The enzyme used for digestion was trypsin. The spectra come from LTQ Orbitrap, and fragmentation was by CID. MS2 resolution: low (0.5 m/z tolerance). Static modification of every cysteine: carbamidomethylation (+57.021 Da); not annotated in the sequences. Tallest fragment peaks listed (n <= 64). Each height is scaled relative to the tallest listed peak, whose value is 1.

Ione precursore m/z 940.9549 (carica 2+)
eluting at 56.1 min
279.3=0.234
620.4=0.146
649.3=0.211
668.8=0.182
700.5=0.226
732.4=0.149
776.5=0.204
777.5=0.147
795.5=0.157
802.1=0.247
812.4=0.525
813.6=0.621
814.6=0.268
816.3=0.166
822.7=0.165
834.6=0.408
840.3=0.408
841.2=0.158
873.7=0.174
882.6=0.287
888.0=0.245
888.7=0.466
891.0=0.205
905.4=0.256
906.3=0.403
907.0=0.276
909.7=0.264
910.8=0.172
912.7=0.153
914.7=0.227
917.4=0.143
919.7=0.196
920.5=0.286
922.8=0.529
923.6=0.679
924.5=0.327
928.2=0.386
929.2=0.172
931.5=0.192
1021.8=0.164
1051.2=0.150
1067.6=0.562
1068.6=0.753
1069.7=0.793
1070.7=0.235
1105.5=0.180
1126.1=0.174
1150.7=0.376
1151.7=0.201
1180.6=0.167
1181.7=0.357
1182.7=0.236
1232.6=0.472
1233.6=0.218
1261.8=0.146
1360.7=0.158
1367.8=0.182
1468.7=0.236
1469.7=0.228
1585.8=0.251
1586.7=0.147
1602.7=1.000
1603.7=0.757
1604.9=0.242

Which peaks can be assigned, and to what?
[(1602.7, "b14+"), (1069.7, "b10+"), (1603.7, "b14+ M+1"), (1068.6, "y8+"), (923.6, "b9-H2O+"), (813.6, "b8+"), (812.4, "y6+"), (1232.6, "b11+"), (1181.7, "y9+"), (924.5, "b9-H2O+ M+1"), (814.6, "b8+ M+1"), (1585.8, "b14-NH3+"), (1182.7, "y9+ M+1"), (1468.7, "y12+"), (1070.7, "b10+ M+1"), (279.3, "y2+"), (1469.7, "y12+ M+1"), (700.5, "b7+"), (1233.6, "b11+ M+1"), (649.3, "y5+"), (1367.8, "y11+"), (1360.7, "b12+"), (795.5, "b8-H2O+ or y6-NH3+"), (1586.7, "b14-NH3+ M+1")]

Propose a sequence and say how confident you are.
VAEITGEIQQYQNQPY (99%)

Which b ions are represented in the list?
b7, b8, b10, b11, b12 and b14.